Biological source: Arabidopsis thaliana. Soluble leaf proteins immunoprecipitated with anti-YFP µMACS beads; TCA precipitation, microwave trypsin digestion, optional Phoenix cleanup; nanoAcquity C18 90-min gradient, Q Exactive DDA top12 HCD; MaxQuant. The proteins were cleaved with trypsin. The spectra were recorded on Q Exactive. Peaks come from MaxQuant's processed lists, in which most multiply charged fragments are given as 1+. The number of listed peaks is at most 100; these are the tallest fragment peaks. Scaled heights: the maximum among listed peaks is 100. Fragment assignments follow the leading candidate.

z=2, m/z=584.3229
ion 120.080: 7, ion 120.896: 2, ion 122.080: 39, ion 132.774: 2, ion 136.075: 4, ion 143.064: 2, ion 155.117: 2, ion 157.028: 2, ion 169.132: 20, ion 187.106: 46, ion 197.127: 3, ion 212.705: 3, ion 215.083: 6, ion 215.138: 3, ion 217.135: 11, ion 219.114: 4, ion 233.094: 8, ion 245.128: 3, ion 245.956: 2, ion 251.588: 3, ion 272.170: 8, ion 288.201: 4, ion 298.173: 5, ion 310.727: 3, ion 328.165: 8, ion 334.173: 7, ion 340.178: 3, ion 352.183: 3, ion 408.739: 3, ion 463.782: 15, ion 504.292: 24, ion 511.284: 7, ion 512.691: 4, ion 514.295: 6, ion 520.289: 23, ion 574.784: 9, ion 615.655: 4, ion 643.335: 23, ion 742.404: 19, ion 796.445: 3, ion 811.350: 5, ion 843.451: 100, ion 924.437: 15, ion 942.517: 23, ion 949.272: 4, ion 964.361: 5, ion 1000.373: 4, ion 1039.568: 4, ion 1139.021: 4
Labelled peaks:
272.170 y2
514.295 y4
643.335 y5
742.404 y6
843.451 y7
942.517 y8
1039.568 y9
520.289 y9^2
511.284 y9-H2O^2
169.132 internal PV-CO
197.127 internal PV
298.173 internal PVT
Proposed peptide: GAPVTVELEPR
Confidence in the match: confident
PTMs: none; Theoretical neutral mass: 1166.6295 Da; Backbone bonds with an ion: 7 of 10; Neutral mass: 1166.631 Da